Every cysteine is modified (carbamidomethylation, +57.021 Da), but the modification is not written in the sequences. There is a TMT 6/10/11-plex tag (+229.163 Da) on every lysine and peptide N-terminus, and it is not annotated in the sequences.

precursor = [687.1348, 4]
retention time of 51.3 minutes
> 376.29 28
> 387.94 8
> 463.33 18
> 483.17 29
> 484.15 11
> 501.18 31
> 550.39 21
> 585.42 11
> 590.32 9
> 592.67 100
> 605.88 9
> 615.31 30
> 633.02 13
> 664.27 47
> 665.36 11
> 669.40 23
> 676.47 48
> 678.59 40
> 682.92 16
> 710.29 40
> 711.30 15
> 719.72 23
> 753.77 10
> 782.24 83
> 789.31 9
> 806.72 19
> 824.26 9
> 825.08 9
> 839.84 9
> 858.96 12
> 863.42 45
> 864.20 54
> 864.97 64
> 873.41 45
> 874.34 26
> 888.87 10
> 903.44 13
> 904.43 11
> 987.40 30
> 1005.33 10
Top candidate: VCAGRPTPDSQSKPSETLK [99%]
Molecular formula: C109[13C]12H204N29[15N]3O37S; Monoisotopic mass: 2744.5099 Da; Mass error: +0.1 ppm; Share of listed intensity explained: 40%; Cleavages seen: 7 of 18; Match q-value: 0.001; Source protein: Synaptojanin-1 (Synj1, Q8CHC4); Organism: Mus musculus; Order not fixed by the main ion series: V1-R5, P6-P8, S10-K13, P14-S15, T17-L18
What each peak is:
y1 376.29
y3 590.32
y6 903.44
y10 2+ 782.24
y11 2+ 839.84
y14 2+ 987.40
b13 3+ 615.31
b15 3+ 676.47
b15-H2O 2+ 1005.33
b9 2+ or y12 3+ 592.67
y4 or b16 3+ 719.72
y5 or y18 3+ 806.72
prec-H2O 4+ 682.92

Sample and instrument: Biological source: Mus musculus. The peptides result from digestion with trypsin. The spectra were recorded with CID fragmentation. Fragment m/z values are accurate only to about 0.5.